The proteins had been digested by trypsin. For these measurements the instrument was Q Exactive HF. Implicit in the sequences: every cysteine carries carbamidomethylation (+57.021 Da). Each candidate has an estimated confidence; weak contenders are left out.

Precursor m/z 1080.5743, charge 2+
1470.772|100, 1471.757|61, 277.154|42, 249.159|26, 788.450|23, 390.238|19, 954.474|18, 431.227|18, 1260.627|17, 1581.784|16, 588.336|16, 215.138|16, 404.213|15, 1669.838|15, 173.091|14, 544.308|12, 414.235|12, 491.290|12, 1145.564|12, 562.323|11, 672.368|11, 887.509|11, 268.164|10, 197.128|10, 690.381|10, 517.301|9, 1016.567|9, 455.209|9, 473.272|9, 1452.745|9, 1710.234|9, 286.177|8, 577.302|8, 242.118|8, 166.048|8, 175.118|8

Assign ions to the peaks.
404.213 -> y4 | 517.301 -> y5 +I | 588.336 -> y6 +A | 788.450 -> y8 +SL | 887.509 -> y9 +V | 1016.567 -> y10 +E | 1260.627 -> y12 +DE | 1470.772 -> y14 +PL | 1669.838 -> y16 +AQ | 277.154 -> b2 +LY | 390.238 -> b3 +L | 491.290 -> b4 +T | 562.323 -> b5 +A | 690.381 -> b6 +Q | 1452.745 -> y14-H2O | 1581.784 -> y15-NH3 | 473.272 -> b4-H2O | 544.308 -> b5-H2O | 672.368 -> b6-H2O | 249.159 -> a2 | 173.091 -> internal TA | 197.128 -> internal LT-H2O | 215.138 -> internal LT | 268.164 -> internal LTA-H2O | 286.177 -> internal LTA | 414.235 -> internal LTAQ

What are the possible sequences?
LYLTAQPLDEEVSLAIEAGK [near certain]

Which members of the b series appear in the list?
b2, b3, b4, b5 and b6.

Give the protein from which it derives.
Elongation factor 2 (ASPBRDRAFT_400991, A0A1L9UWY7), residues 575 to 594.